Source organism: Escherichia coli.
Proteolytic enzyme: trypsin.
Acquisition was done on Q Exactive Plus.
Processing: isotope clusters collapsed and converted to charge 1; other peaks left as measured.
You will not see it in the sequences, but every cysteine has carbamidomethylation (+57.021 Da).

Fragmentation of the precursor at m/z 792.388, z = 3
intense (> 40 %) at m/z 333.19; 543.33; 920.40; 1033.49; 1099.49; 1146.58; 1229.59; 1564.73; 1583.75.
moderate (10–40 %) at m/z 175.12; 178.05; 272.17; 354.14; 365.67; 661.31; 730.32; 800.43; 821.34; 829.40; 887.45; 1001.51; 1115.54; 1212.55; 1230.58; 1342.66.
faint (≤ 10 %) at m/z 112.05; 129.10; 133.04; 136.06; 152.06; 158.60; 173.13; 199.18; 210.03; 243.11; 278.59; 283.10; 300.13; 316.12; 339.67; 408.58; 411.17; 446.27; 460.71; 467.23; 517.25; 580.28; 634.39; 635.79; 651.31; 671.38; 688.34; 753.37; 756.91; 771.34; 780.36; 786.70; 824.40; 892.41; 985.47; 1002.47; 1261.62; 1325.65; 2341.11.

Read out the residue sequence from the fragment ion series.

For the precursor at m/z 792.388 in charge state 3+, the neutral mass is 2374.142 Da.

In the y series, reading runs from the C-terminus and begins at water plus a proton (19.018):
y1 175.12: +156.10 = R
y3 333.19: +158.07 = maybe A + S, or G + T; order not shown
y4 446.27: +113.08 = L/I
y5 543.33: +97.06 = P
y6 671.38: +128.05 = Q
y7 800.43: +129.05 = E
y8 887.45: +87.02 = S
y9 1001.51: +114.06 = N
y10 1115.54: +114.03 = N
y11 1229.59: +114.05 = N
y12 1342.66: +113.07 = L/I
Beyond the last y ion, up to the whole peptide (MH+): 1032.49 = an unassigned stretch

b series, N-terminal residue first, counted from a proton (1.007):
b 661.31: +660.30 = an unassigned stretch
b 821.34: +160.03 = C(+57.02)
b 920.40: +99.06 = V
b 1033.49: +113.09 = L/I
b 1146.58: +113.09 = L/I

These steps get as far as [gap 660.30]CVLLNNNSEQPL[gap 158.07]R, leaving the gaps open. L = Leu or Ile.

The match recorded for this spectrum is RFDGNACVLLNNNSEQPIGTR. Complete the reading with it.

RFDGNA accounts for the 660.30 gap (calc. 660.298).
GT accounts for the 158.07 gap (calc. 158.069).
Its calculated mass is 2374.145 Da, and the precursor gives 2374.142.

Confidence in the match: 99%
Peak annotations: 1033.49 (b9) | 920.40 (b8) | 543.33 (y5) | 333.19 (y3) | 1229.59 (y11) | 1146.58 (b10) | 1212.55 (y11-NH3) | 821.34 (b7) | 887.45 (y8) | 1115.54 (y10) | 175.12 (y1) | 1342.66 (y12) | 1001.51 (y9) | 661.31 (b6) | 800.43 (y7) | 272.17 (y5++) | 133.04 (immonium C(cam)) | 786.70 (prec-NH3+++) | 671.38 (y6) | 892.41 (a8) | 517.25 (b9++) | 316.12 (internal-NNS) | 1325.65 (y12-NH3) | 446.27 (y4) | 411.17 (b7++) | 243.11 (internal-GNA) | 460.71 (b8++)